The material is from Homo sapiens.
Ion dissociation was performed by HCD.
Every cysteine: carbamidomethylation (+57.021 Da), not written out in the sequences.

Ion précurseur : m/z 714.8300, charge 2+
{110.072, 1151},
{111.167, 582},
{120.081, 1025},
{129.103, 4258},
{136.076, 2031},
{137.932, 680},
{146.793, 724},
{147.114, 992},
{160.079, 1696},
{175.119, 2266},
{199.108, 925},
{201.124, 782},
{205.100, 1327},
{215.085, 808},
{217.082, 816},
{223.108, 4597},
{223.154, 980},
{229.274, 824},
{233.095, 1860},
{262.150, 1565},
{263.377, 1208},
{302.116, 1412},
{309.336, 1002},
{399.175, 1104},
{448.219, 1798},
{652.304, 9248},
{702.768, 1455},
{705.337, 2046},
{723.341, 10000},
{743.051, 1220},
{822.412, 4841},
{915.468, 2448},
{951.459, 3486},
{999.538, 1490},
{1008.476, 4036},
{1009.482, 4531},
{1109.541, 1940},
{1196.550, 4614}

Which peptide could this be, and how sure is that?
MTSTGEVAGFGESR
How sure: firm

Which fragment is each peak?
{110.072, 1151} ?,
{111.167, 582} ?,
{120.081, 1025} imm F,
{129.103, 4258} ?,
{136.076, 2031} ?,
{137.932, 680} ?,
{146.793, 724} ?,
{147.114, 992} ?,
{160.079, 1696} ?,
{175.119, 2266} y1,
{199.108, 925} ?,
{201.124, 782} ?,
{205.100, 1327} a2,
{215.085, 808} b2-18,
{217.082, 816} internal-ES,
{223.108, 4597} ?,
{223.154, 980} ?,
{229.274, 824} ?,
{233.095, 1860} b2,
{262.150, 1565} y2,
{263.377, 1208} ?,
{302.116, 1412} b3-18,
{309.336, 1002} ?,
{399.175, 1104} ?,
{448.219, 1798} y4,
{652.304, 9248} y6,
{702.768, 1455} ?,
{705.337, 2046} y7-18,
{723.341, 10000} y7,
{743.051, 1220} ?,
{822.412, 4841} y8,
{915.468, 2448} ?,
{951.459, 3486} y9,
{999.538, 1490} ?,
{1008.476, 4036} y10,
{1009.482, 4531} y10 isotope,
{1109.541, 1940} y11,
{1196.550, 4614} y12